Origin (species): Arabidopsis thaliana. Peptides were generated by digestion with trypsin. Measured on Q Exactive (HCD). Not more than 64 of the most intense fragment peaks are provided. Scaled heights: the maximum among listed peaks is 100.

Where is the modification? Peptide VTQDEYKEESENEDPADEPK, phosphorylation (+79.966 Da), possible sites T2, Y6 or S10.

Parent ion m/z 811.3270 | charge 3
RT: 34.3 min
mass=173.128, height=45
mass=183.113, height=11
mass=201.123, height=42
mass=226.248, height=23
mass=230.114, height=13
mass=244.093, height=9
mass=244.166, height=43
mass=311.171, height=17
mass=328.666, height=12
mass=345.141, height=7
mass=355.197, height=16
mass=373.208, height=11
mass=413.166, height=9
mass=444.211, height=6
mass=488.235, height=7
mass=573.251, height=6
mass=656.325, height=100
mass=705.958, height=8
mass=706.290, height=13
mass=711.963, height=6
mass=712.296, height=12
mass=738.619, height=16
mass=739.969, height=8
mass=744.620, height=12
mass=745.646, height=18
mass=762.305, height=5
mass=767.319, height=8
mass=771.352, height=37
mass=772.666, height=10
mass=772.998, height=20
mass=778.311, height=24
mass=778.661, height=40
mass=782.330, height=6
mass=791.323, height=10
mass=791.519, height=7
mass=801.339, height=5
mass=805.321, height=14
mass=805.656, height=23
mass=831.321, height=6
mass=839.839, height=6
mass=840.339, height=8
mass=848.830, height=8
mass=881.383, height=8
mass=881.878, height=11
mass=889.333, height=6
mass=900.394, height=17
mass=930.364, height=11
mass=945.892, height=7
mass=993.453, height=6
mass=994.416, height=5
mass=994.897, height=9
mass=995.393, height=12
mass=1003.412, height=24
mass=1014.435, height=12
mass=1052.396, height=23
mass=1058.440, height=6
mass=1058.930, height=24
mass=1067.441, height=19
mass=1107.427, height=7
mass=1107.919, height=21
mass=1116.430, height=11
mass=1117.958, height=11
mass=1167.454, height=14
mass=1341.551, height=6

A modification at S10 accounts for y14++ at 848.830 and b8 at 993.453, whereas one at Y6 does not. Placement on S10 fits b2 at 201.123, y15++ at 930.364 and y17++ at 1052.396; placement on T2 does not. With the modification at S10, the peptide reads VTQDEYKEES(ph)ENEDPADEPK.

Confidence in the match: confident, 99%
Marked peaks: 173.128 (a2), 183.113 (b2-H2O), 201.123 (b2), 230.114 (TQ internal), 244.093 (QD internal), 244.166 (y2), 311.171 (b3-H2O), 328.666 (y6++), 345.141 (TQD internal), 355.197 (y3-H2O), 373.208 (y3), 413.166 (EDPA internal), 444.211 (b4), 488.235 (y4), 573.251 (b5), 656.325 (y6), 744.620 (y18+++), 771.352 (y7), 778.661 (prec-H3PO4+++), 782.330 (b13-H3PO4++), 805.321 (prec-H2O+++), 805.656 (prec-NH3+++), 831.321 (b13++), 839.839 (b14-H3PO4++), 840.339 (b14-H3PO4++ iso1), 848.830 (y14++), 881.383 (y15-H3PO4++), 881.878 (y15-H3PO4++ iso1), 900.394 (y8), 930.364 (y15++), 945.892 (y16-H3PO4++), 993.453 (b8), 1003.412 (y17-H3PO4++), 1014.435 (y9), 1052.396 (y17++), 1067.441 (y18-H3PO4++), 1107.427 (y18-H2O++), 1107.919 (y18-NH3++), 1116.430 (y18++), 1117.958 (y19-H3PO4++), 1341.551 (y12-H3PO4)